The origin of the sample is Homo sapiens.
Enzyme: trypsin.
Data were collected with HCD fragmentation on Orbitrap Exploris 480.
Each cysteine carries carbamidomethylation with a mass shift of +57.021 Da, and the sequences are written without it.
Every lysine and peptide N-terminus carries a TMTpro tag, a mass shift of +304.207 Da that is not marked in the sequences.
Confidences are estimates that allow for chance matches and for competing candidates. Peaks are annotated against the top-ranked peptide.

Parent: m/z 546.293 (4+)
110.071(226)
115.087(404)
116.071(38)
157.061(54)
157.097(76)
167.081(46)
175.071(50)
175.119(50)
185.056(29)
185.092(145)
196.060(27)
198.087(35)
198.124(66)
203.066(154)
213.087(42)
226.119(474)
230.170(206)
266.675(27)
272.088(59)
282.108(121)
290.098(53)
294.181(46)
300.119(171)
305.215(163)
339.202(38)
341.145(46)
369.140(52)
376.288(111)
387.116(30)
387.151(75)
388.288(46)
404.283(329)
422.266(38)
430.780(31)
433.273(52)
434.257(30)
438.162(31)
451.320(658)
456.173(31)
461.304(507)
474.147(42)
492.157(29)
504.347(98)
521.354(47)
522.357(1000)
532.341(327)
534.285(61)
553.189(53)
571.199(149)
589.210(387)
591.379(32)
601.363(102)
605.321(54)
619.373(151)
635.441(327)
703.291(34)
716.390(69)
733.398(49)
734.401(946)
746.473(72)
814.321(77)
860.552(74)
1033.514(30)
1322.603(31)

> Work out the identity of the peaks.
451.320 y1 | 522.357 y2 | 635.441 y3 | 860.552 y5 | 430.780 y5^2 | 404.283 b1 | 461.304 b2 | 532.341 b3 | 619.373 b4 | 734.401 b5 | 1033.514 b8 | 1322.603 b11 | 746.473 y4-NH3 | 422.266 y5-NH3^2 | 601.363 b4-H2O | 716.390 b5-H2O | 376.288 a1 | 504.347 a3 | 591.379 a4 | 157.061 internal SS-H2O | 157.097 internal PS-CO | 167.081 internal PS-H2O | 175.071 internal SS | 185.056 internal SD-H2O | 185.092 internal PS | 198.124 internal PQ-CO | 203.066 internal SD | 213.087 internal DP | 226.119 internal PQ | 272.088 internal SDS-H2O | 282.108 internal SDP-H2O | 290.098 internal SDS | 300.119 internal SDP | 339.202 internal PQI | 341.145 internal DPQ | 387.151 internal SDPS | 589.210 internal PSDSSD | 305.215 cleaved tag

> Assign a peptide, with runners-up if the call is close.
VGASDPSDSSDPQIAK (99%)

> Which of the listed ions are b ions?
b1, b2, b3, b4, b5, b8 and b11.